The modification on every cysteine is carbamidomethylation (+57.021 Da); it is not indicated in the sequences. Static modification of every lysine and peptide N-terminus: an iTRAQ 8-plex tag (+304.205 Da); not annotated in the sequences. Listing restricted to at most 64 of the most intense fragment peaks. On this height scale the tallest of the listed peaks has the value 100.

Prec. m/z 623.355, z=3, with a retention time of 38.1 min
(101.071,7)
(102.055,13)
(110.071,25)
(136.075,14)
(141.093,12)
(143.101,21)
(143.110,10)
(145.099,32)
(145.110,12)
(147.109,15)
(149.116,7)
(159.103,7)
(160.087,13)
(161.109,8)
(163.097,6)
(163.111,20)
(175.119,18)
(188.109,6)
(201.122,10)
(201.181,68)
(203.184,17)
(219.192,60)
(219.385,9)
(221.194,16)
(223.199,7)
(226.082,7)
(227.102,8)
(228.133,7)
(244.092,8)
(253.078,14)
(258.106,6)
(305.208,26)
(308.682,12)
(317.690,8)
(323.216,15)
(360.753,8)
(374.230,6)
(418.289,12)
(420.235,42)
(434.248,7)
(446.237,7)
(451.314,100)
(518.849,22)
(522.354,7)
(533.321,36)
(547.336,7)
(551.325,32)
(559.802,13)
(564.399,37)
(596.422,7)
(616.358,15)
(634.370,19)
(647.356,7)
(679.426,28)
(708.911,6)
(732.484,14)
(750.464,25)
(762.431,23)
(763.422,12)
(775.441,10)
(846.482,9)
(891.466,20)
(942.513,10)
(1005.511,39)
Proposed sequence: DITQENLADIK
Reliability: 0.99
Mods: only the fixed ones; Formula: C67[13C]14H138N20[15N]2O27; Calculated mass: 1867.0512 Da; Backbone bonds with an ion: 10 of 10; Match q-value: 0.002; Stretches of unproven order: none
Annotation:
imm. Q 101.071
imm. E 102.055
b1 420.235
y1 451.314
b2 533.321
y2 564.399
b3-H2O 616.358
b3 634.370
y3 679.426
y4 750.464
b4 762.431
b5 891.466
b6 1005.511

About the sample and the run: Taxon: Penaeus vannamei. Experimental condition: material: hepatopancreas; treatment: white spot syndrome virus infection; time: 12 h post infection. Digest: trypsin. Data were collected on Q Exactive HF.